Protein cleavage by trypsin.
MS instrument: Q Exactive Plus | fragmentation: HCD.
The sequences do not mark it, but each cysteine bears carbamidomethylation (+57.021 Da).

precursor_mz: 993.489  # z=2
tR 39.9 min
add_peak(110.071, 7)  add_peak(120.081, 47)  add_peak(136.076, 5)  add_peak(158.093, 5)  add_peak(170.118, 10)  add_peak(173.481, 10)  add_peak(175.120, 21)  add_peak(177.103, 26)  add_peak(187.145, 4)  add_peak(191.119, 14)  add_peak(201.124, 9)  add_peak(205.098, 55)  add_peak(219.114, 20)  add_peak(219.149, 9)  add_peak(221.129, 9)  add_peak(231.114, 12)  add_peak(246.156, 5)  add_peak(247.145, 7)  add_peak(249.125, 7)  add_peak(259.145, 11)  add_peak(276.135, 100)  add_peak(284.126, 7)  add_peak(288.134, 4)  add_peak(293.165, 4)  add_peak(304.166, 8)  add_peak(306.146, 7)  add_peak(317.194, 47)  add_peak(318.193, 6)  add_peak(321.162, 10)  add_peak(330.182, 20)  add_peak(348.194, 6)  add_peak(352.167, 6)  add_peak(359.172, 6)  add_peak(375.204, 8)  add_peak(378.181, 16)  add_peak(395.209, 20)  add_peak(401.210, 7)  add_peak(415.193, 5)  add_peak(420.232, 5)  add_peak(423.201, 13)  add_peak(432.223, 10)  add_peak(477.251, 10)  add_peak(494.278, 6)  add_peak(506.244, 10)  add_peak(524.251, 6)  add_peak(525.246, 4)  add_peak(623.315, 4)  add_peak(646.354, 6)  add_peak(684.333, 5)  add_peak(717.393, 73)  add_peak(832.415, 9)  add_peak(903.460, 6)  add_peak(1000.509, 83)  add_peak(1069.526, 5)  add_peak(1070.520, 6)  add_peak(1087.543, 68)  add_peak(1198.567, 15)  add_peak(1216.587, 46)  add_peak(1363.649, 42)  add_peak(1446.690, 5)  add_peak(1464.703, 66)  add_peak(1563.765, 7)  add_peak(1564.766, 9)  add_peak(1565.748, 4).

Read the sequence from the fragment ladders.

The precursor appears at m/z 993.489 with charge 2+; its neutral mass is 1984.963 Da.

For the y series, read from the C-terminus and start from water plus a proton (19.018):
y1 175.120: +156.102 = R
y2 246.156: +71.036 = A
y3 317.194: +71.038 = A
y4 432.223: +115.029 = D
y(n) 646.354: +214.131 = a gap that may be L/I + T (this step gives no order)
y(n) 717.393: +71.039 = A
y(n) 832.415: +115.022 = D
y(n) 903.460: +71.045 = A
y(n) 1000.509: +97.049 = P
y(n) 1087.543: +87.034 = S
y(n) 1216.587: +129.044 = E
y(n) 1363.649: +147.062 = F
y(n) 1464.703: +101.054 = T
y(n) 1563.765: +99.062 = V
Spacing between the final y ion and MH+: 422.21 = a gap that this step does not resolve

b ladder from the N-terminus, baseline proton = 1.007:
b2 205.098: +204.091 = a gap that may be F + G (this step gives no order)
b3 276.135: +71.037 = A
b4 423.201: +147.066 = F
b6 623.315: +200.114 = a gap that may be L/I + S, or T + V (this step gives no order)

Sequence with mass gaps: {204.091}AFVTFESPADA{214.131}DAAR.

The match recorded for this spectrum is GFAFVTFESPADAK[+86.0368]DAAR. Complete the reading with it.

204.091: GF, 204.090 by calculation
214.131: K[+86.0368], 214.132 by calculation
The peptide's calculated mass is 1984.953 Da.

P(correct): 0.90
Peak annotations: {"b(3)": 276.135, "y(9)": 1000.509, "y(6)": 717.393, "y(10)": 1087.543, "y(13)": 1464.703, "b(2)": 205.098, "F immonium": 120.081, "y(3)": 317.194, "y(11)": 1216.587, "y(12)": 1363.649, "a(2)": 177.103, "y(1)": 175.120, "internal FVT-H2O": 330.182, "internal FA": 219.114, "a(4)": 395.209, "y(11)-H2O": 1198.567, "internal FA-CO": 191.119, "b(4)": 423.201, "internal TF-H2O": 231.114, "y(4)": 432.223, "internal VT": 201.124, "internal FV-CO": 219.149, "internal TF-CO": 221.129, "y(7)": 832.415, "y(14)+i": 1564.766, "internal PAD": 284.126, "internal TF": 249.125, "y(14)": 1563.765, "internal FV": 247.145, "internal FVT": 348.194, "y(5)": 646.354, "y(8)": 903.460, "y(10)-NH3": 1070.520, "y(2)": 246.156, "y(10)-H2O": 1069.526, "y(13)-H2O": 1446.690, "y(4)-NH3": 415.193, "y(1)-NH3": 158.093, "b(6)": 623.315}